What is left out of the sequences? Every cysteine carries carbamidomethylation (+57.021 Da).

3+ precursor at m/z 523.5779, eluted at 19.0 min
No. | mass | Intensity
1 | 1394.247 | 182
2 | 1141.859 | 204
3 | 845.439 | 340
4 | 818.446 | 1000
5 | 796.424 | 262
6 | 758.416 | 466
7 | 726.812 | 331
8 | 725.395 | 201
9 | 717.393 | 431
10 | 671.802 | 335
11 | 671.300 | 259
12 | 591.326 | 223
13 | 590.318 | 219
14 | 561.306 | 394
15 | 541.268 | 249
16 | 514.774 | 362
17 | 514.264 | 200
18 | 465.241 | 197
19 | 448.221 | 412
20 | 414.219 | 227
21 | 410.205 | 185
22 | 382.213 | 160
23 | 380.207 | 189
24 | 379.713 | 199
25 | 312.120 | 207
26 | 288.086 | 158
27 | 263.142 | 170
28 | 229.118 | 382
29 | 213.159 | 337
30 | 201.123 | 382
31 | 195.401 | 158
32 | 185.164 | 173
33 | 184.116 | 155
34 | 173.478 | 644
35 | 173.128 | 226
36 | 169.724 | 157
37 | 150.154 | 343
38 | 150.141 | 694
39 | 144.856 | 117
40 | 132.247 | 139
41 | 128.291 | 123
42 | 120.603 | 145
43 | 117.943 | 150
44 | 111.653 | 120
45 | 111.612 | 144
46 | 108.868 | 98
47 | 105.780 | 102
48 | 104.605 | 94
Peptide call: VQDGDEEAAIEHQK
Confidence in the match: 90%
Molecular formula: C64H101N19O27
Calculated mass: 1567.7114 Da
Mass error: +0.3 ppm
Intensity explained: 13%
From protein: Tubulin-specific chaperone A (alp31, B6K206)
Position in protein: 39-52
Species: Schizosaccharomyces japonicus
Precursor neutral mass: 1567.712 Da
Order taken from the database: V1-Q2, D3-E7, A9-I10, E11-K14
Fragment ions: y4 541.268, y12^2 671.300, y12^2+i 671.802, y6 725.395, y13-NH3^2 726.812, y7 796.424

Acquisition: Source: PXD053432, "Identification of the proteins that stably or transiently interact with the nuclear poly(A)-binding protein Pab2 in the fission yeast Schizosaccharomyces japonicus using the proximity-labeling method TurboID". The sample was sourced from Schizosaccharomyces japonicus. Recorded for this sample: material: vegetative cells; genotype: Pab2-TurboID fusion; treatment: bait: Pab2-TurboID proximity labeling; extract: streptavidin enrichment of biotinylated proteins. The enzyme used for digestion was trypsin. Precursors were fragmented using HCD; instrument: Orbitrap Fusion.